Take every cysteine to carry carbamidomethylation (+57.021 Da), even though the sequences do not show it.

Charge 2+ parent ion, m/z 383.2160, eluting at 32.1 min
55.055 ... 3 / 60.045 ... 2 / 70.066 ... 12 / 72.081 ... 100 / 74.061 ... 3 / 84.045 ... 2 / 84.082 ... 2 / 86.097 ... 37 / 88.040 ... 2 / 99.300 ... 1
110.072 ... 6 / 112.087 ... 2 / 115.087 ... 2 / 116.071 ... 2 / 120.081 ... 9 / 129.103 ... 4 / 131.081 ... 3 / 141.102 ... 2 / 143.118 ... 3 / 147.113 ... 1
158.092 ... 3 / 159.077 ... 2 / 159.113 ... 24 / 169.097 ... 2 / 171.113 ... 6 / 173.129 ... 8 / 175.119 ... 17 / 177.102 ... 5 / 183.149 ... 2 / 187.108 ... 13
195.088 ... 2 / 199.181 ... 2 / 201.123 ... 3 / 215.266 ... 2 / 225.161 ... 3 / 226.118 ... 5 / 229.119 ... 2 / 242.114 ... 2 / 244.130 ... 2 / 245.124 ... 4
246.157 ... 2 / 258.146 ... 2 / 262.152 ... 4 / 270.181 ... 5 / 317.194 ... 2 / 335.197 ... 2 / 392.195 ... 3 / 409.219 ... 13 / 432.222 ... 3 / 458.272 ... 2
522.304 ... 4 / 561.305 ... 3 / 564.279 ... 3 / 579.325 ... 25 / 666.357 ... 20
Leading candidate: VSGLFSR
Match confidence: confident
Mods: none
Mass error: -0.8 ppm
Share of listed intensity explained: 76%
Cleavages seen: 6 of 6
From protein: Acetolactate synthase small subunit (ilvH, Q0RDI7)
Location: 20-26
Measured neutral mass: 764.417 Da
Marked peaks: Imm-S = 60.045, Imm-V = 72.081, Imm-L/I = 86.097, Imm-R-NH3 = 112.087, Imm-F = 120.081, GL-CO internal = 143.118, y1-NH3 = 158.092, a2 = 159.113, b2-H2O = 169.097, GL internal = 171.113, y1 = 175.119, b2 = 187.108, b3-H2O = 226.118, b3 = 244.130, y2-NH3 = 245.124, SGL internal = 258.146, y2 = 262.152, y3-NH3 = 392.195, y3 = 409.219, y4 = 522.304, y5 = 579.325, y6 = 666.357

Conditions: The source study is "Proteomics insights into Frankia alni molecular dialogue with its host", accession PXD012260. The specimen is from Frankia alni ACN14a. Enzyme used for proteolysis: trypsin. Instrument used: Q Exactive.